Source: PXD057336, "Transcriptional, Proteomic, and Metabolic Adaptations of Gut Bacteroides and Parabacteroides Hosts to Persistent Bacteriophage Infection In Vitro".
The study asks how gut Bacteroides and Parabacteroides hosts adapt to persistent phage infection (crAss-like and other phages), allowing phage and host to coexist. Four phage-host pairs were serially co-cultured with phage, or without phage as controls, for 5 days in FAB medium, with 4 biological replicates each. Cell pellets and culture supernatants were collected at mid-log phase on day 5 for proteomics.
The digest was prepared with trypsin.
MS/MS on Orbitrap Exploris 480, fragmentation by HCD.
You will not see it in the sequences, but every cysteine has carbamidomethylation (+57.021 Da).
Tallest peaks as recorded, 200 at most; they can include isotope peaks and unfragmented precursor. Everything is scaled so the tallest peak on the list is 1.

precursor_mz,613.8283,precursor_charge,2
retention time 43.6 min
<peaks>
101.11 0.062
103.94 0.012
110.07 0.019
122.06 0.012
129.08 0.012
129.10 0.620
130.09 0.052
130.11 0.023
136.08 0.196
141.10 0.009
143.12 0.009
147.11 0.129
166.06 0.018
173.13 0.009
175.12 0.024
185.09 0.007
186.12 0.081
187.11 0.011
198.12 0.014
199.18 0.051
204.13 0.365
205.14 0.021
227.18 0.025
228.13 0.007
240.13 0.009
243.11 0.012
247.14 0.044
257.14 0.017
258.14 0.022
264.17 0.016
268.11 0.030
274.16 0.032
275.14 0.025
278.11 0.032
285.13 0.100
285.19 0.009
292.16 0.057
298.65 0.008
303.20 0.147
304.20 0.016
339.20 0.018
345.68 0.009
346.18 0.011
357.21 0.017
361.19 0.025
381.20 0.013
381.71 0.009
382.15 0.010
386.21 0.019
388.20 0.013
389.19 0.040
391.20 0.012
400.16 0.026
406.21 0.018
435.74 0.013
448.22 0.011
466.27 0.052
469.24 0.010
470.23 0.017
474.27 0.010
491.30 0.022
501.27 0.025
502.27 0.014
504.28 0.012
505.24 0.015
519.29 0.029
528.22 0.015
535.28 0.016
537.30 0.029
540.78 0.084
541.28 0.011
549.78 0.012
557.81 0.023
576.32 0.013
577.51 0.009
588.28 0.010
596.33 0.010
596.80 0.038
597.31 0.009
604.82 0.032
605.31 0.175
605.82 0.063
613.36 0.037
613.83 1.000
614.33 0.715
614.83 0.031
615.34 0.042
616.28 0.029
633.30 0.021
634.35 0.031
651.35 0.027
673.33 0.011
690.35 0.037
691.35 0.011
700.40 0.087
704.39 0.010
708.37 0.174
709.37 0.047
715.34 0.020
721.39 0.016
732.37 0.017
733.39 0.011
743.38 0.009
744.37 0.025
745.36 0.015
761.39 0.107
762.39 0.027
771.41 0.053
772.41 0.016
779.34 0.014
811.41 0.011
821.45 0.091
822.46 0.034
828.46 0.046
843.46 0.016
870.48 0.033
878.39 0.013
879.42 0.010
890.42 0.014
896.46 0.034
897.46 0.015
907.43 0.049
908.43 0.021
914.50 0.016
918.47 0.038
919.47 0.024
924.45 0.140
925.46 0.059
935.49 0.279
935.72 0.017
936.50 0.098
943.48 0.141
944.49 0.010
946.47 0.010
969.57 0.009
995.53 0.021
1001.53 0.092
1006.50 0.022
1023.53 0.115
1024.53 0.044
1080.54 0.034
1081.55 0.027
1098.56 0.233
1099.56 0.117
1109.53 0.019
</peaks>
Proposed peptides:
1. KYNLGNAYVGK (very strong)
Modified residues: none
Chemical formula: C56H87N15O16
Precursor error: -2.8 ppm
Matched intensity: 79%
Bonds covered: 10 of 10
Measured neutral mass: 1225.642 Da
Explained peaks: 101.11 a1, 129.10 y1-H2O, 130.09 y1-NH3, 130.11 y1-H2O 13C, 136.08 immonium Y, 147.11 y1, 186.12 y2-H2O, 187.11 y2-NH3, 204.13 y2, 205.14 y2 13C, 228.13 int. NL, 243.11 int. GNA, 264.17 a2, 274.16 b2-H2O, 275.14 b2-NH3, 278.11 int. YN, 285.19 y3-H2O, 292.16 b2, 303.20 y3, 304.20 y3 13C, 345.68 b6²⁺, 346.18 y7-NH3²⁺, 381.20 b7²⁺, 381.71 b7²⁺ 13C, 388.20 b3-H2O, 389.19 b3-NH3, 391.20 int. YNL, 406.21 b3, 466.27 y4, 491.30 a4, 519.29 b4, 537.30 y5, 540.78 b10²⁺, 541.28 b10²⁺ 13C, 549.78 y10²⁺, 576.32 b5, 604.82 precursor-H2O²⁺, 605.31 precursor-NH3²⁺, 605.82 precursor-NH3²⁺ 13C, 613.83 precursor²⁺, 614.33 precursor²⁺ 13C, 614.83 precursor²⁺ 13C2, 651.35 y6, 673.33 b6-NH3, 690.35 b6, 691.35 b6 13C, 708.37 y7, 709.37 y7 13C, 743.38 b7-H2O, 744.37 b7-NH3, 761.39 b7, 762.39 b7 13C, 821.45 y8, 822.46 y8 13C, 896.46 a8, 897.46 a8 13C, 907.43 b8-NH3, 908.43 b8-NH3 13C, 918.47 y9-NH3, 919.47 y9-NH3 13C, 924.45 b8, 925.46 b8 13C, 935.49 y9, 936.50 y9 13C, 995.53 a9, 1006.50 b9-NH3, 1023.53 b9, 1024.53 b9 13C, 1080.54 b10, 1081.55 b10 13C, 1098.56 y10, 1099.56 y10 13C
Likely also present: FHDQPVSIER [z=2] - 175.12 y1, 285.13 b2, 400.16 b3, 504.28 y4, 528.22 b4, 700.40 y6, 828.46 y7, 943.48 y8